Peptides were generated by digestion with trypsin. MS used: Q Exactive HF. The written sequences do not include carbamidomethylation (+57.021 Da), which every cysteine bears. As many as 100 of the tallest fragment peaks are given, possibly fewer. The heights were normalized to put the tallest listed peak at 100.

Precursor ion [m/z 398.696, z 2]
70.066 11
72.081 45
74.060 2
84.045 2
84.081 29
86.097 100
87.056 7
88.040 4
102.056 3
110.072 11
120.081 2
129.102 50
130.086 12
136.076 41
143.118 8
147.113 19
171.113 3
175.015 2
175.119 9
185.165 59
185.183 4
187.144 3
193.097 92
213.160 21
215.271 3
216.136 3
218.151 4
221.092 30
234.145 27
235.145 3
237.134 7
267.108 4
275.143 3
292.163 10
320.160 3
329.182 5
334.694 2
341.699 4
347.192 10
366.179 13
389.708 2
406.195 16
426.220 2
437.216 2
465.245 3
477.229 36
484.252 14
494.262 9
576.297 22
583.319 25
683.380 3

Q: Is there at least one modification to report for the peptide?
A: No, none.

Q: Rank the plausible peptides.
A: GYVAGDSK
Confidence in the match: firm, 99%
Other contenders: none

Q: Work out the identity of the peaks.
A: 72.081 immonium V; 84.081 immonium K-17; 88.040 immonium D; 129.102 y1-18; 130.086 y1-17; 136.076 immonium Y; 143.118 internal VA-28; 147.113 y1; 171.113 internal VA; 193.097 a2; 216.136 y2-18; 221.092 b2; 234.145 y2; 292.163 a3; 320.160 b3; 406.195 y4; 477.229 y5; 576.297 y6

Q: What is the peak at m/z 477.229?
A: Ion y5 is the peak at m/z 477.229: the last 5 residues (AGDSK), charge 1+.

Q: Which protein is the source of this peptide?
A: Elongation factor 1-alpha (100114989, A0A7M7G2S6), residues 323 to 330 (other genes whose proteins hold it: 3).